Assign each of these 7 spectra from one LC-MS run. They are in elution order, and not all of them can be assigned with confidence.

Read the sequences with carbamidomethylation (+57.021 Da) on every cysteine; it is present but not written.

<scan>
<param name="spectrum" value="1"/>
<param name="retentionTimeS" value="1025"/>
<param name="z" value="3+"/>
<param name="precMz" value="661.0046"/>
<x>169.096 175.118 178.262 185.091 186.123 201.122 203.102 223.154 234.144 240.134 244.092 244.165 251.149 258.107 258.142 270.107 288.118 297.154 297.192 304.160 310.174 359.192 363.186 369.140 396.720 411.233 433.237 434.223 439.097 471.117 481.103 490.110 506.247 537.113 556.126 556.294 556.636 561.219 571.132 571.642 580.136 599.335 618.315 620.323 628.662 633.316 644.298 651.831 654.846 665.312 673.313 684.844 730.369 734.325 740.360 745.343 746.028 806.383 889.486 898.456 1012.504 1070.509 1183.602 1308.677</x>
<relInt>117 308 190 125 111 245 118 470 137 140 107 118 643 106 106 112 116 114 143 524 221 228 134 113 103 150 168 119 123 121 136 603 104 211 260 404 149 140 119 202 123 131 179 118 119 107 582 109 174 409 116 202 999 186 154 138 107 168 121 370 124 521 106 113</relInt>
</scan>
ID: ASEATNVPAKNPAPAQATDK [90%]
Matched peaks:
270.107	b3-H2O
288.118	b3
363.186	y3
434.223	y4
633.316	y6
654.846	y13++
673.313	b7
730.369	y7
898.456	y9
1012.504	y10
1308.677	y13

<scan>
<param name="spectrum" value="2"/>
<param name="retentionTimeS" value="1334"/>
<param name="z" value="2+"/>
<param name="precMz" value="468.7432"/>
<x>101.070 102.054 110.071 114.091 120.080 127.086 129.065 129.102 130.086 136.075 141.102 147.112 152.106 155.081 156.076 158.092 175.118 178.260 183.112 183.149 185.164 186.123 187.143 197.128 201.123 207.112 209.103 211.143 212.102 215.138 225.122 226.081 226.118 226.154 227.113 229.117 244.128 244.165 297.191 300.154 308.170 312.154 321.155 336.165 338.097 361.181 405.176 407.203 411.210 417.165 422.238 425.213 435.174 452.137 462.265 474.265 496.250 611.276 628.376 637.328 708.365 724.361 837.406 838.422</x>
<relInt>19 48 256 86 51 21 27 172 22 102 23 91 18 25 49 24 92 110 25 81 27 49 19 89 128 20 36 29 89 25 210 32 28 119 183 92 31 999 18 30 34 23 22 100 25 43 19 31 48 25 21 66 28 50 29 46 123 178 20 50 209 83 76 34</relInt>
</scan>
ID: VEAYLGER [95%]
Matched peaks:
102.054	Imm-E
136.075	Imm-Y
158.092	y1-NH3
175.118	y1
201.123	a2
229.117	b2
300.154	b3
361.181	y3
474.265	y4
637.328	y5
708.365	y6
837.406	y7

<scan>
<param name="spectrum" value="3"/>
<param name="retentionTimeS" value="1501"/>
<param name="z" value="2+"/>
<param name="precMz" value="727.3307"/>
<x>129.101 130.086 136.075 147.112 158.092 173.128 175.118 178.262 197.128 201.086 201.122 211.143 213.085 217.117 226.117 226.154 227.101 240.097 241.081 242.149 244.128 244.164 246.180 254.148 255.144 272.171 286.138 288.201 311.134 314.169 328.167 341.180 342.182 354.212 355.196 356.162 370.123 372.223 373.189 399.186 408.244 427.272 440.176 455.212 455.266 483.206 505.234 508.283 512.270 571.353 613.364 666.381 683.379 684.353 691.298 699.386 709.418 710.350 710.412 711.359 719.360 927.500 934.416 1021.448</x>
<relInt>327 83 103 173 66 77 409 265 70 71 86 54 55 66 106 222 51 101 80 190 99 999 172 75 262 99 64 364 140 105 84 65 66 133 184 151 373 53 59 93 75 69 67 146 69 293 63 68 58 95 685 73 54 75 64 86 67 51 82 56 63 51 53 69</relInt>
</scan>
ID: LDGFSGSVADSGEGR [80%]
Matched peaks:
158.092	y1-NH3
175.118	y1
201.122	a2
286.138	b3
505.234	y5
691.298	y7
934.416	y10
1021.448	y11

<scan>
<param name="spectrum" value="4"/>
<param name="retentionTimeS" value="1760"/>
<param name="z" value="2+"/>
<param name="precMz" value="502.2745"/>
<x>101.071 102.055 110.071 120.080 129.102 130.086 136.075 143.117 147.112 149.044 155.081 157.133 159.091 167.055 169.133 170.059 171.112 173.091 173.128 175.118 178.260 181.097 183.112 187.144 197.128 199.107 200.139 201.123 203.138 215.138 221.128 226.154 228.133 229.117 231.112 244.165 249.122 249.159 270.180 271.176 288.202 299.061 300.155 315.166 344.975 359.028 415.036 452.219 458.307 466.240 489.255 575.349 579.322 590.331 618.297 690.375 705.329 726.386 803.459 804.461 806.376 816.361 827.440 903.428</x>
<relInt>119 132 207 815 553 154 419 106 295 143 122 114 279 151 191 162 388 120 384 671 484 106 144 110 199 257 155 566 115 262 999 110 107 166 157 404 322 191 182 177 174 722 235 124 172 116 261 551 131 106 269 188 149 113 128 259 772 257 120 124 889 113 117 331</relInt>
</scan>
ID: EALDSLVTR [70%]
Matched peaks:
102.055	a1
173.091	a2
175.118	y1
575.349	y5
690.375	y6
803.459	y7
804.461	y7 isotope

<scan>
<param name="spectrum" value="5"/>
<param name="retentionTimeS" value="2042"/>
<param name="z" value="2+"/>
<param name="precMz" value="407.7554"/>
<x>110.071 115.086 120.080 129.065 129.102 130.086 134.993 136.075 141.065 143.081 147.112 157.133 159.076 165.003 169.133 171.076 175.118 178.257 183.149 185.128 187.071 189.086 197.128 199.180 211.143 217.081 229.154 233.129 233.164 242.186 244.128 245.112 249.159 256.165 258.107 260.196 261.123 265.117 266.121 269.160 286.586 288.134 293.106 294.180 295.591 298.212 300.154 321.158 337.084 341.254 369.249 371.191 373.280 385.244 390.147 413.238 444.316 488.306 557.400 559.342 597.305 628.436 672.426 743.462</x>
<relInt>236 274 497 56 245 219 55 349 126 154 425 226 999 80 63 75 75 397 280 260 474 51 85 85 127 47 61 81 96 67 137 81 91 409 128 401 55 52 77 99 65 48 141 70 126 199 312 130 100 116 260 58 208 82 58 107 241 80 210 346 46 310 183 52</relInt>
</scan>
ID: AAIADILK [90%] or AALADILK [5%]
The sequence fits with Ile and with Leu.
Matched peaks, assuming the first:
115.086	a2
129.102	y1-H2O
130.086	y1-NH3
143.081	b2
147.112	y1
242.186	y2-H2O
256.165	b3
260.196	y2
300.154	IAD internal
371.191	AIAD internal
373.280	y3
413.238	IADI internal
488.306	y4
559.342	y5
672.426	y6
743.462	y7

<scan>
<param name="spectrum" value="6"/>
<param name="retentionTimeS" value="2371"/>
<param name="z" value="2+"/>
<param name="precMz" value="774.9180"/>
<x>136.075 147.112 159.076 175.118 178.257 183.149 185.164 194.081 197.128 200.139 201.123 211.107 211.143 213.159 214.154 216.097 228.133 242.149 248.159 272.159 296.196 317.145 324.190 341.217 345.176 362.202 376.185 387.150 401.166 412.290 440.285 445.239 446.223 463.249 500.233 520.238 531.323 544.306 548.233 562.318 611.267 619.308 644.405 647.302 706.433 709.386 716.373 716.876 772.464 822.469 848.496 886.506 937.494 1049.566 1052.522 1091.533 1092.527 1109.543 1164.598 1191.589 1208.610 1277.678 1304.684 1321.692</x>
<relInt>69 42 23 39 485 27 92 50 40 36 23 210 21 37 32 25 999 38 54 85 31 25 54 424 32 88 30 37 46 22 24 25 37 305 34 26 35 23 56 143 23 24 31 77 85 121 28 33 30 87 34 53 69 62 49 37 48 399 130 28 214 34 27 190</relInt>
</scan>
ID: VQLVGDDLFVTNTK [99%]
Matched peaks:
147.112	y1
185.164	LV-CO internal
200.139	a2
201.123	VT internal
211.107	b2-NH3
213.159	LV internal
214.154	QL-CO internal
216.097	TN internal
228.133	b2
242.149	QL internal
248.159	y2
317.145	TNT internal
324.190	b3-NH3
341.217	b3
345.176	y3-NH3
362.202	y3
376.185	DLF internal
387.150	VGDD internal
401.166	GDDL internal
412.290	a4
440.285	b4
445.239	y4-H2O
446.223	y4-NH3
463.249	y4
544.306	y5-H2O
562.318	y5
709.386	y6
716.373	y13-H2O++
716.876	y13-H2O++ isotope
822.469	y7
937.494	y8
1052.522	y9
1091.533	y10-H2O
1092.527	y10-H2O isotope
1109.543	y10
1191.589	y11-NH3
1208.610	y11
1321.692	y12

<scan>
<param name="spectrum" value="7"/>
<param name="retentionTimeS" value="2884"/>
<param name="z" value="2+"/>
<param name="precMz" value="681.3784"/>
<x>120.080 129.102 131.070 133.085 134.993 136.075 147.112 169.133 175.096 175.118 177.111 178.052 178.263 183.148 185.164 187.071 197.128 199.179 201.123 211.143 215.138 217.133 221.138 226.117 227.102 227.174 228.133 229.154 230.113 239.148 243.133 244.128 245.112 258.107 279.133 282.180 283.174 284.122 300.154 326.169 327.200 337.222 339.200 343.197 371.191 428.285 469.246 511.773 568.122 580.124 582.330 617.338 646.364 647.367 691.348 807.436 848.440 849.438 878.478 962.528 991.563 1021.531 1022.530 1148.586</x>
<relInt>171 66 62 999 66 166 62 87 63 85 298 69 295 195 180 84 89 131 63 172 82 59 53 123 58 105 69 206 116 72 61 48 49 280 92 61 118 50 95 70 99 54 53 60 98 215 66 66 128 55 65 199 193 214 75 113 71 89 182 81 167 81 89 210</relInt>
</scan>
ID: ADALLAFMTPIAK [95%]
Matched peaks:
120.080	Imm-F
129.102	y1-H2O
147.112	y1
187.071	b2
201.123	y2-NH3
230.113	a3
258.107	b3
343.197	a4
371.191	b4
428.285	y4
807.436	y7
878.478	y8
991.563	y9

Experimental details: Peptides were generated by digestion with trypsin. Fragment spectra were generated by HCD and measured on Orbitrap Fusion Lumos.